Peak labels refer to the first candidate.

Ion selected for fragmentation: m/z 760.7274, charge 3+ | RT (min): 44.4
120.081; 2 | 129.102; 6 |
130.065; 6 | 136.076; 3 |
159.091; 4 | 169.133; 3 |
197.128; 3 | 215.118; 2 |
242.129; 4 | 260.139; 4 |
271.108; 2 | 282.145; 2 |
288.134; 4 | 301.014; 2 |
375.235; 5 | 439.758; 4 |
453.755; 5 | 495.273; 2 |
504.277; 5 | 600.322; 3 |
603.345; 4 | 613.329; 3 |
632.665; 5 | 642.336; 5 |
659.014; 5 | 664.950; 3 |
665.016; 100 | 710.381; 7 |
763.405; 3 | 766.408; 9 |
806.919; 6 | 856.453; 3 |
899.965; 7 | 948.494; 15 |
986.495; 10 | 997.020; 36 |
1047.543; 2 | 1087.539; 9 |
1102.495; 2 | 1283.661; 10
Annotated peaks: {"y2": 375.235, "y3": 504.277, "y4": 603.345, "y5": 766.408, "y7": 986.495, "y8": 1087.539, "y10": 1283.661, "y10++": 642.336, "y13++": 763.405, "y14++": 806.919, "y15++": 856.453, "y16++": 899.965, "y17++": 948.494, "y17+++": 632.665, "y18++": 997.020, "y18+++": 665.016, "y19++": 1047.543, "b2": 288.134, "a2": 260.139, "PV-CO internal": 169.133, "PV internal": 197.128, "PPS internal": 282.145, "Imm-Y": 136.076, "Imm-W": 159.091}
Likeliest peptide: WTPPSVSGGKPVTGYYVEK(+72.02)R
Certainty: very likely
PTMs: lactylation on K19
Molecular formula: C105H158N26O31
Calculated mass: 2279.1586 Da
Bond coverage: 14 of 19

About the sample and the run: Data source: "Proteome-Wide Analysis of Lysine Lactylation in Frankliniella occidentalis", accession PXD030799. The sample under study is from Frankliniella sp. BIOUG14947-G11. Experimental condition: material: whole insect; extract: anti-lactyllysine immunoaffinity enrichment. The digesting enzyme was trypsin. Precursors were fragmented using HCD; instrument: Q Exactive HF.